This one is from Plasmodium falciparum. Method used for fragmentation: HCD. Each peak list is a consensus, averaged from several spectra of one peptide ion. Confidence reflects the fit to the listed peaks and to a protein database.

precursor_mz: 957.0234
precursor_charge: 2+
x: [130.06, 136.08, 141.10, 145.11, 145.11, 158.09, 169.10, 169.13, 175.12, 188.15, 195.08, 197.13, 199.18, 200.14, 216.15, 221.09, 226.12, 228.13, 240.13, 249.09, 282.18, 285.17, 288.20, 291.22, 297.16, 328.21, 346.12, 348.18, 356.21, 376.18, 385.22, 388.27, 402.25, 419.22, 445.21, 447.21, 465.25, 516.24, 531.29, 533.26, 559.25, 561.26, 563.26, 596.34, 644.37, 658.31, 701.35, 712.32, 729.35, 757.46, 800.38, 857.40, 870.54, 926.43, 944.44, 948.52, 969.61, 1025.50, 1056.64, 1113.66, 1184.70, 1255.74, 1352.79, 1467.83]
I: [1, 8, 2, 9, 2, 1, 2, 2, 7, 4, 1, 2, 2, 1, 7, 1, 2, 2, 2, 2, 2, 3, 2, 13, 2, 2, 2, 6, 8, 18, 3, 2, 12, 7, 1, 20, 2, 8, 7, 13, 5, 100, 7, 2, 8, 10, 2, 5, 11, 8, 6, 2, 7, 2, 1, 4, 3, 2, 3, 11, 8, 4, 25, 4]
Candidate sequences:
1. [+144.1021]-AC[+57.0215]ANPAAGSVILLENLR, 0.99
Mods: an iTRAQ 4-plex tag on the N-terminus and carbamidomethylation on C2; Elemental formula: C79[13C]3H141N24[15N]O25S; Share of listed intensity explained: 81%; Cleavages seen: 16 of 16; Stretches of unproven order: none
Marked peaks: internal PA-CO at 141.10; intact tag at 145.11; y1-NH3 at 158.09; internal PA at 169.10; y1 at 175.12; a1 at 188.15; internal NL-CO at 200.14; b1 at 216.15; internal NL at 228.13; internal PAA at 240.13; y2 at 288.20; internal PAAG at 297.16; internal C[+57.0215]AN at 346.12; a2 at 348.18; b2 at 376.18; y3-NH3 at 385.22; y3 at 402.25; a3 at 419.22; b3 at 447.21; y4 at 531.29; a4 at 533.26; b4 at 561.26; y5 at 644.37; b5 at 658.31; a6 at 701.35; b6-NH3 at 712.32; b6 at 729.35; y6 at 757.46; b7 at 800.38; b8 at 857.40; y7 at 870.54; b9-H2O at 926.43; b9 at 944.44; parent-NH3++ at 948.52; y8 at 969.61; b10-H2O at 1025.50; y9 at 1056.64; y10 at 1113.66; y11 at 1184.70; y12 at 1255.74; y13 at 1352.79